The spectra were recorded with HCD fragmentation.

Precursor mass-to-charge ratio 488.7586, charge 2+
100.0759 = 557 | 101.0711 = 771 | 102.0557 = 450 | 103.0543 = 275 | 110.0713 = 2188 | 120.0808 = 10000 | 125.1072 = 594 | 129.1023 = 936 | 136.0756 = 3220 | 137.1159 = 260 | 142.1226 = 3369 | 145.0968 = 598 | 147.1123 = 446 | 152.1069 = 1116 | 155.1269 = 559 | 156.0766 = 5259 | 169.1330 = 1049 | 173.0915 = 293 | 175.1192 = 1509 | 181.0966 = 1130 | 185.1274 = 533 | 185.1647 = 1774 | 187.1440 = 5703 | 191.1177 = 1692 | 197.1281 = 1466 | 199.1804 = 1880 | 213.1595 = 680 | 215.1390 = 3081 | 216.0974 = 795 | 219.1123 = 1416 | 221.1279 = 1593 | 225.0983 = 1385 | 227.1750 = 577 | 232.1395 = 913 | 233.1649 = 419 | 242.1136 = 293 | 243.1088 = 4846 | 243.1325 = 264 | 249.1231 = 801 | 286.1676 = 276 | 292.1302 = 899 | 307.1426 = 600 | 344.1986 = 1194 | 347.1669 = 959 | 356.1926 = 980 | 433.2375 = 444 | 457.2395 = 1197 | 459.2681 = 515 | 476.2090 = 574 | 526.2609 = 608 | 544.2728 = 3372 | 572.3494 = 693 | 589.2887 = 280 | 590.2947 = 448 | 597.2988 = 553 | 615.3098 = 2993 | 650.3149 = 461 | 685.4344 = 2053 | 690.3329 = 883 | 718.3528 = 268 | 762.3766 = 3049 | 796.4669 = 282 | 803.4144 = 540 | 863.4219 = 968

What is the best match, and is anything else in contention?
LTFASTLSH (prob. 99%)

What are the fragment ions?
imm F 120.0808, a2 187.1440, y1 156.0766, y2 243.1088, y5 544.2728, b2 215.1390, y7 762.3766, y6 615.3098, imm H 110.0713, int. FA-CO 191.1177, int. TF-CO 221.1279, b2-H2O 197.1281, int. FA 219.1123, y2-H2O 225.0983, y4 457.2395, b3-H2O 344.1986, y3 356.1926, y8 863.4219, int. TF 249.1231, y5-H2O 526.2609, y6-H2O 597.2988